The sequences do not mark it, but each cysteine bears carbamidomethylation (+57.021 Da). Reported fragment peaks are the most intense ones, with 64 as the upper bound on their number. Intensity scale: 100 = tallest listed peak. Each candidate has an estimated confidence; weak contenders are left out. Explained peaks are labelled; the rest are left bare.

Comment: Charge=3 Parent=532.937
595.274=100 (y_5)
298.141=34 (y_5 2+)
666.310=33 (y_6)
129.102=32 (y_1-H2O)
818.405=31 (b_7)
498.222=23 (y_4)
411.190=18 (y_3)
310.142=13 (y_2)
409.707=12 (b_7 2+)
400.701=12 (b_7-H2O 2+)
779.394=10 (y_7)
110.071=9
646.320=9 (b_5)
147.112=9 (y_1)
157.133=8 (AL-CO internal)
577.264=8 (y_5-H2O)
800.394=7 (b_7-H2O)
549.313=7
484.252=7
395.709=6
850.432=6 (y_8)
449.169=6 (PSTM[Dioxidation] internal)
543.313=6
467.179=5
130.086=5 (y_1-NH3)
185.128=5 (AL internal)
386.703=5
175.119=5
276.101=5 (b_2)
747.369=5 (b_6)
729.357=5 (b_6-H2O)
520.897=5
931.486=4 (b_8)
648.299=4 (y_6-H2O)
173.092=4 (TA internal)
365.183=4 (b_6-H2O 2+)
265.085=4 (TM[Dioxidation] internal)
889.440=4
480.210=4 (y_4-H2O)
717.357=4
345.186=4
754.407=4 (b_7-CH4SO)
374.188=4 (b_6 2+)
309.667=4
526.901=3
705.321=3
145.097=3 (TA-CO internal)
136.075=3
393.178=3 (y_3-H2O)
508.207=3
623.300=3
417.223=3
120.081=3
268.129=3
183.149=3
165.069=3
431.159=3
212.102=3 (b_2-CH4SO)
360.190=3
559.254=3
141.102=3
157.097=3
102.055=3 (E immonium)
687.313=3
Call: M[Oxidation]QKEITALAPSTM[Dioxidation]K, good
PTMs: oxidation on M1 and dioxidation on M13; Elemental formula: C66H117N17O24S2; Share of listed intensity explained: 79%; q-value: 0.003; Neutral mass: 1595.789 Da; Order taken from the database: M1-Q2, K3-I5

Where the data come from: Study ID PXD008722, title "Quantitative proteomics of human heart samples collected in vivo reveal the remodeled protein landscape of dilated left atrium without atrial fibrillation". In terms of species, the sample is from Homo sapiens. Sample details: material: right atrium biopsy; clinical group: mitral valve regurgitation; fraction: 9. Proteins were proteolysed with trypsin. Instrument: Q Exactive, HCD.